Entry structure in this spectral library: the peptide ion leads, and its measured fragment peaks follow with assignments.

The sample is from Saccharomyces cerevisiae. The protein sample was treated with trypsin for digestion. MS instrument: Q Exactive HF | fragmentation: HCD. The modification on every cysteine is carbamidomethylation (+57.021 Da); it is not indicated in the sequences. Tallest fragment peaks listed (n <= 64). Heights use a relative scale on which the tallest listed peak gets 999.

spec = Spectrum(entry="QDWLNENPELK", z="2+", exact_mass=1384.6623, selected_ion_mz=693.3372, mz=np.array([101.071, 110.072, 120.081, 129.102, 130.065, 130.087, 136.062, 136.076, 147.113, 157.134, 159.092, 173.056, 173.129, 175.119, 181.061, 183.149, 185.128, 187.087, 198.087, 199.181, 201.124, 202.083, 213.087, 216.098, 226.082, 227.066, 227.103, 227.176, 242.077, 244.093, 244.166, 248.161, 260.085, 260.197, 273.137, 298.212, 317.108, 328.115, 340.188, 385.150, 391.235, 395.135, 413.145, 430.171, 486.293, 493.192, 506.783, 517.273, 600.336, 646.316, 684.334, 729.379, 747.362, 765.405, 843.420, 854.390, 861.407, 882.375, 956.505, 976.433, 1012.559, 1089.518, 1142.577, 1160.555]), intensity=np.array([376, 256, 591, 535, 151, 240, 151, 379, 546, 201, 999, 178, 191, 429, 137, 130, 225, 139, 192, 884, 183, 273, 221, 219, 386, 182, 238, 846, 157, 693, 492, 218, 336, 382, 129, 416, 155, 217, 166, 194, 163, 174, 310, 241, 755, 409, 197, 174, 253, 153, 208, 224, 181, 141, 628, 140, 407, 130, 310, 631, 453, 396, 176, 781]), ann=["a1", "", "", "y1-H2O", "", "y1-NH3", "", "", "y1", "", "W immonium", "", "", "", "", "", "", "", "", "", "", "", "", "a2", "b2-H2O", "b2-NH3", "", "", "", "b2", "", "", "", "y2", "", "", "", "", "internal PEL", "", "", "", "b3-NH3", "b3", "y4", "", "", "", "y5", "", "parent-H2O(2+)", "y6", "", "", "y7", "", "", "b7-H2O", "y8", "", "", "", "y9", ""])
Estimated confidence: very strong

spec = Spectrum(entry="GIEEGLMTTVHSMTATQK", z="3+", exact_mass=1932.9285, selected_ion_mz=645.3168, mz=np.array([101.071, 102.055, 104.053, 110.072, 120.081, 129.102, 130.086, 143.118, 147.113, 167.081, 171.113, 185.092, 187.072, 187.108, 199.144, 201.123, 213.159, 217.137, 229.118, 231.097, 241.082, 245.132, 246.092, 248.161, 258.144, 259.093, 275.172, 298.100, 300.155, 301.191, 315.129, 316.109, 346.213, 357.249, 359.175, 360.159, 361.243, 376.219, 383.192, 397.205, 401.202, 411.186, 431.301, 452.222, 490.287, 548.305, 602.804, 603.305, 619.331, 664.437, 668.320, 668.825, 686.301, 732.417, 753.375, 753.877, 766.376, 860.471, 903.436, 931.507, 1002.504, 1046.536, 1104.562, 1204.599]), intensity=np.array([51, 96, 225, 118, 114, 143, 73, 999, 135, 35, 325, 34, 57, 257, 171, 38, 35, 742, 51, 53, 93, 136, 34, 47, 60, 79, 40, 34, 110, 53, 41, 37, 364, 40, 61, 121, 45, 59, 100, 38, 37, 58, 40, 64, 50, 35, 57, 58, 51, 55, 62, 89, 45, 52, 34, 56, 98, 109, 109, 76, 34, 265, 33, 43]), ann=["Q immonium", "E immonium", "M immonium", "H immonium", "", "y1-H2O", "y1-NH3", "a2", "y1", "", "b2", "", "", "", "", "", "", "", "", "", "", "", "", "", "y2-NH3", "", "y2", "", "b3", "", "", "", "", "", "", "", "", "y3", "", "", "", "b4-H2O", "", "y8(2+)", "", "y5", "y11(2+)", "y11(2+) isotope", "", "", "y12(2+)", "y12(2+) isotope", "", "", "y14(2+)", "y14(2+) isotope", "y7", "", "y8", "", "y9", "", "", "y11"])
Estimated confidence: very strong

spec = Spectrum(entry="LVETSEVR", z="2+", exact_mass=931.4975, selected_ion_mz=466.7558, mz=np.array([102.055, 110.072, 129.066, 129.102, 130.086, 136.076, 147.113, 171.077, 175.119, 185.057, 185.165, 197.128, 200.140, 201.123, 209.140, 213.160, 215.139, 217.082, 218.150, 229.119, 231.062, 231.124, 233.642, 237.134, 243.134, 245.077, 247.640, 249.135, 265.129, 266.161, 274.187, 281.671, 290.184, 331.234, 332.109, 334.224, 347.221, 348.163, 348.205, 358.161, 360.104, 365.230, 366.179, 377.193, 394.171, 442.266, 443.140, 449.253, 460.278, 461.152, 473.187, 476.264, 477.246, 490.268, 494.272, 575.305, 579.365, 591.310, 607.356, 690.330, 702.341, 720.352, 791.378, 819.419]), intensity=np.array([358, 409, 128, 668, 326, 92, 556, 102, 169, 83, 944, 190, 137, 161, 156, 225, 214, 275, 912, 195, 265, 489, 136, 276, 81, 358, 241, 309, 245, 412, 240, 156, 371, 363, 240, 89, 106, 177, 115, 158, 678, 257, 243, 205, 385, 162, 124, 112, 255, 375, 139, 197, 199, 128, 655, 507, 89, 346, 203, 728, 169, 999, 506, 201]), ann=["E immonium", "", "", "", "", "", "", "", "y1", "", "a2", "", "", "", "", "b2", "", "", "", "", "", "", "", "", "", "", "", "", "", "", "y2", "", "", "", "", "", "", "", "", "", "", "", "", "", "", "", "", "", "", "", "", "", "", "y4", "", "", "", "y5", "", "", "y6-H2O", "y6", "", "y7"])
Estimated confidence: very strong